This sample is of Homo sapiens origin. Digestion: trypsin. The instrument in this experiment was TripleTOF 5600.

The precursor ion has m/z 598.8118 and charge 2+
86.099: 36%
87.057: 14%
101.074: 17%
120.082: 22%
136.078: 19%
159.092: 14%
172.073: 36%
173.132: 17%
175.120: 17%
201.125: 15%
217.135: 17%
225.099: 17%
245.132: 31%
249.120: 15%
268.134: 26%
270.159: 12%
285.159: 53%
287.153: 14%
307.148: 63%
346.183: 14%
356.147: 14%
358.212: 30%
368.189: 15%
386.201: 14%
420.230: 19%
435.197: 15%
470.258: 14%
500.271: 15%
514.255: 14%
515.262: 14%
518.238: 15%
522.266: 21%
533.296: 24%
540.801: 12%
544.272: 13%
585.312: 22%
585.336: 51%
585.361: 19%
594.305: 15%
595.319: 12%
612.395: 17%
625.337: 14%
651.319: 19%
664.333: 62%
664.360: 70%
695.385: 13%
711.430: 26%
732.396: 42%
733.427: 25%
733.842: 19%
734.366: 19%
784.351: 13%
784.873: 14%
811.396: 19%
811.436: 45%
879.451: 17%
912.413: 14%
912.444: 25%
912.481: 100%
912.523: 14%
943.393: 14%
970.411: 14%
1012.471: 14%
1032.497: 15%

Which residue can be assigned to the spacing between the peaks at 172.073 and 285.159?
The peaks are 113.086 apart, matching leucine or isoleucine (L/I) with residue mass 113.084.

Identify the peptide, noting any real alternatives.
NGLTFPFIC(+57.02)K, probability 99%

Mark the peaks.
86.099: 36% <Imm-L/I>
87.057: 14% <a1>
101.074: 17% <?>
120.082: 22% <Imm-F>
136.078: 19% <?>
159.092: 14% <?>
172.073: 36% <b2>
173.132: 17% <?>
175.120: 17% <?>
201.125: 15% <?>
217.135: 17% <?>
225.099: 17% <?>
245.132: 31% <?>
249.120: 15% <?>
268.134: 26% <b3-NH3>
270.159: 12% <?>
285.159: 53% <b3>
287.153: 14% <?>
307.148: 63% <y2>
346.183: 14% <?>
356.147: 14% <?>
358.212: 30% <a4>
368.189: 15% <b4-H2O>
386.201: 14% <b4>
420.230: 19% <y3>
435.197: 15% <?>
470.258: 14% <?>
500.271: 15% <?>
514.255: 14% <?>
515.262: 14% <b5-H2O>
518.238: 15% <?>
522.266: 21% <?>
533.296: 24% <?>
540.801: 12% <?>
544.272: 13% <?>
585.312: 22% <?>
585.336: 51% <?>
585.361: 19% <?>
594.305: 15% <?>
595.319: 12% <?>
612.395: 17% <?>
625.337: 14% <?>
651.319: 19% <?>
664.333: 62% <?>
664.360: 70% <y5>
695.385: 13% <?>
711.430: 26% <?>
732.396: 42% <?>
733.427: 25% <?>
733.842: 19% <?>
734.366: 19% <?>
784.351: 13% <?>
784.873: 14% <?>
811.396: 19% <?>
811.436: 45% <y6>
879.451: 17% <?>
912.413: 14% <?>
912.444: 25% <?>
912.481: 100% <y7>
912.523: 14% <?>
943.393: 14% <?>
970.411: 14% <?>
1012.471: 14% <?>
1032.497: 15% <b9-H2O>

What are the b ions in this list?
b2, b3 and b4.

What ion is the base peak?
m/z 912.481: y7, the last 7 residues (TFPFICK), charge 1+.